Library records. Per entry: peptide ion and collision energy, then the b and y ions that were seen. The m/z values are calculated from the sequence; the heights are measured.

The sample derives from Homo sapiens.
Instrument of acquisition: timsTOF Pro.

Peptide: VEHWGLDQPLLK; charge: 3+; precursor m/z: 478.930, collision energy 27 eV
- 260.1969=189 [y2+]
- 366.1772=1000 [b3+]
- 373.2809=270 [y3+]
- 419.1981=412 [b7++]
- 470.3337=307 [y4+]
- 552.2565=311 [b4+]
- 598.3923=432 [y5+]
- 609.2780=328 [b5+]
- 668.3564=412 [y11++]
- 713.4192=267 [y6+]
- 722.3621=267 [b6+]
- 826.5033=182 [y7+]
- 837.3890=263 [b7+]
- 883.5247=392 [y8+]
- 965.4476=139 [b8+]
- 1069.6040=402 [y9+]
- 1206.6630=155 [y10+]

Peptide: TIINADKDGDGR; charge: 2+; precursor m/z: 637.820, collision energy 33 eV
- 404.1888=286 [y4+]
- 442.2660=597 [b4+]
- 519.2158=260 [y5+]
- 647.3107=694 [y6+]
- 762.3376=551 [y7+]
- 833.3748=1000 [y8+]
- 871.4520=224 [b8+]
- 947.4177=556 [y9+]
- 1043.5004=469 [b10+]
- 1060.5018=592 [y10+]

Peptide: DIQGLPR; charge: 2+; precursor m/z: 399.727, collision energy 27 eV
- 357.1768=813 [b3+]
- 385.2558=743 [y3+]
- 442.2773=315 [y4+]
- 570.3358=1000 [y5+]
- 683.4199=562 [y6+]

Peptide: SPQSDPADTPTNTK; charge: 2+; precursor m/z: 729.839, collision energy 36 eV
- 515.2096=708 [b5+]
- 661.3516=1000 [y6+]
- 683.2995=542 [b7+]
- 944.4683=740 [y9+]
- 1059.4952=917 [y10+]
- 1312.5652=896 [b13+]

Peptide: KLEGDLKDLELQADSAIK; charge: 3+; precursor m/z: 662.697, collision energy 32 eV
- 260.1969=639 [y2+]
- 423.2400=649 [y8++]
- 450.2453=419 [b8++]
- 533.2930=581 [y5+]
- 543.2773=439 [b5+]
- 544.3033=566 [y10++]
- 571.3086=566 [b10++]
- 604.3301=273 [y6+]
- 627.8506=1000 [b11++]
- 656.3614=424 [b6+]
- 691.8799=654 [b12++]
- 722.4063=351 [y13++]
- 727.3985=654 [b13++]
- 732.3887=805 [y7+]
- 784.4564=312 [b7+]
- 784.9119=610 [b14++]
- 808.4305=400 [y15++]
- 845.4727=419 [y8+]
- 872.9518=288 [y16++]
- 899.4833=185 [b8+]
- 920.4886=556 [b17++]
- 929.4938=380 [y17++]
- 974.5153=766 [y9+]
- 1012.5673=463 [b9+]
- 1087.5994=200 [y10+]
- 1141.6100=190 [b10+]
- 1202.6263=224 [y11+]